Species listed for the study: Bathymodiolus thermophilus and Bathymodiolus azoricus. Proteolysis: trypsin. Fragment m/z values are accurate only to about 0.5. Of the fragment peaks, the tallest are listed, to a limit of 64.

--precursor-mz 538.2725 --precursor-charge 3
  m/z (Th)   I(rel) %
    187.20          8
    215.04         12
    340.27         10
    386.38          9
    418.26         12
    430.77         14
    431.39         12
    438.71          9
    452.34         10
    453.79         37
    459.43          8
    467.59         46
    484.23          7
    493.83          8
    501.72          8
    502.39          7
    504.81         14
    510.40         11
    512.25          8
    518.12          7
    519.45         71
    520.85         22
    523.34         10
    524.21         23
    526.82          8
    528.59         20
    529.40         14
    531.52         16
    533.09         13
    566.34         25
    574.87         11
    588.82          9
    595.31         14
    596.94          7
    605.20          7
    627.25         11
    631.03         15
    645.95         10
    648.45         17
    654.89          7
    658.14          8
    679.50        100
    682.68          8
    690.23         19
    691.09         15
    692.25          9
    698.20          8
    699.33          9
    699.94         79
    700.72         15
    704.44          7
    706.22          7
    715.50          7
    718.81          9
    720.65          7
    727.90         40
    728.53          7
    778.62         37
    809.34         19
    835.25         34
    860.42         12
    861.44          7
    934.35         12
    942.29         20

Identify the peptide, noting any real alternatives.
TLPM[+15.9949]FNDVLNFASK
Certainty: confident, 99%

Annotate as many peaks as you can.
{"a2": 187.20, "b2": 215.04, "y6 2+": 340.27, "b7 2+": 418.26, "y4": 452.34, "b4": 459.43, "b8 2+": 467.59, "b9 2+": 524.21, "y5": 566.34, "b11-H2O 2+": 645.95, "b11 2+": 654.89, "y6": 679.50, "y12 2+": 699.94, "b6": 720.65, "y7": 778.62, "b7": 835.25, "b8": 934.35}

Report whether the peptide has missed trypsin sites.
No missed sites.

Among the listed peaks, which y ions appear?
y4, y5, y6, y7 and y12.